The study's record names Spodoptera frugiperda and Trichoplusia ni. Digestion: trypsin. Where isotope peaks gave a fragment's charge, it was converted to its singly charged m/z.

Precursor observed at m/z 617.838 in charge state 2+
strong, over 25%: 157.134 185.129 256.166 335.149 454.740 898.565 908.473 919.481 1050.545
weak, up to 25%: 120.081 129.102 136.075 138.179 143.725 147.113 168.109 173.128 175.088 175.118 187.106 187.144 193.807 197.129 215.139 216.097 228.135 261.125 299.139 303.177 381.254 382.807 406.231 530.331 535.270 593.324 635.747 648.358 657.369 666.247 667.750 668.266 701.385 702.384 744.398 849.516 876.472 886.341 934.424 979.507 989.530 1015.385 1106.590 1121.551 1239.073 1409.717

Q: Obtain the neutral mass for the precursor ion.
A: (m/z − 1.00728) × 2 = 1233.661 Da.

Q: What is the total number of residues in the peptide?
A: Its length is 12 residues.

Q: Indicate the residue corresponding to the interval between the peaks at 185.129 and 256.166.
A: The spacing of 71.037 matches alanine (A), whose residue mass is 71.037.

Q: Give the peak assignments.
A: 147.113 (y1 +K) | 406.231 (y4 +TSA) | 535.270 (y5 +E) | 648.358 (y6 +I) | 908.473 (y8 +PY) | 454.740 (y8++) | 979.507 (y9 +A) | 1050.545 (y10 +A) | 185.129 (b2 +AL) | 256.166 (b3 +A) | 129.102 (y1-H2O) | 157.134 (a2) | 261.125 (internal-PY) | 136.075 (Y immonium)

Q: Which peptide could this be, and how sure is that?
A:
- ALAAPYIETSAK, near certain, 99%